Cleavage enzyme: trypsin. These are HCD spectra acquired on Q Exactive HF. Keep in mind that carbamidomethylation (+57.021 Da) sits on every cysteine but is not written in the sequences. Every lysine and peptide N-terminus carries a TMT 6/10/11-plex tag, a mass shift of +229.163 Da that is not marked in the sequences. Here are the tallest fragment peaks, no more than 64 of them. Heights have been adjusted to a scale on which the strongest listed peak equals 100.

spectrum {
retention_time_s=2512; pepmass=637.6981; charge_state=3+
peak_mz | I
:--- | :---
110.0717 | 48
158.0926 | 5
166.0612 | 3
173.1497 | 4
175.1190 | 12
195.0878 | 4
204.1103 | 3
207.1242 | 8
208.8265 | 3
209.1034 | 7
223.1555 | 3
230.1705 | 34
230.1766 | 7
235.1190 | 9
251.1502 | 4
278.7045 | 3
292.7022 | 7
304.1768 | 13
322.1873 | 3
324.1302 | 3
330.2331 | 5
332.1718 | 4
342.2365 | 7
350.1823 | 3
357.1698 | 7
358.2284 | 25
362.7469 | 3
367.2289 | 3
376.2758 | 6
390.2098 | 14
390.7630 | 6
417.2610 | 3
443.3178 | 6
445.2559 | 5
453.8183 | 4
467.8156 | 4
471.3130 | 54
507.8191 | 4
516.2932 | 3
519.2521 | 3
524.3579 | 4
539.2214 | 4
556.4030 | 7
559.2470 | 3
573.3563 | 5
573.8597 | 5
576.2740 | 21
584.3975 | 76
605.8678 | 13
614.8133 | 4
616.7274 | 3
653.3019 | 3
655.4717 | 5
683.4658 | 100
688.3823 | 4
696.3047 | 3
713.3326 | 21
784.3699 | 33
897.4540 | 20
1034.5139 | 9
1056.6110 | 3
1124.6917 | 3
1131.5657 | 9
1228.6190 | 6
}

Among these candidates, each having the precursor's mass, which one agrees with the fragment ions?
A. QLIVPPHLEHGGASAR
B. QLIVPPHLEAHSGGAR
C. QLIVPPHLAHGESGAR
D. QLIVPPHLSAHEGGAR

QLIVPPHLAHGESGAR, candidate C. b and y ion matches: 12 for A, 12 for B, 17 for C and 12 for D.

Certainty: very strong
Interpreted peaks: y1 = 175.1190, y4 = 390.2098, y5 = 519.2521, y6 = 576.2740, y7 = 713.3326, y7++ = 357.1698, y8 = 784.3699, y9 = 897.4540, y10 = 1034.5139, y11 = 1131.5657, y12 = 1228.6190, y12++ = 614.8133, b1 = 358.2284, b2 = 471.3130, b3 = 584.3975, b4 = 683.4658, b7++ = 507.8191, y1-NH3 = 158.0926, y6-NH3 = 559.2470, y7-NH3 = 696.3047, a1 = 330.2331, a2 = 443.3178, a3 = 556.4030, a4 = 655.4717, internal HG = 195.0878, internal PH-CO = 207.1242, internal AH = 209.1034, internal HL-CO = 223.1555, internal PH = 235.1190, internal HL = 251.1502, internal HLA = 322.1873, internal HGE = 324.1302, internal PPH = 332.1718, internal PPHL = 445.2559, internal PPHLA = 516.2932, imm(H) = 110.0717, cleaved tag = 230.1705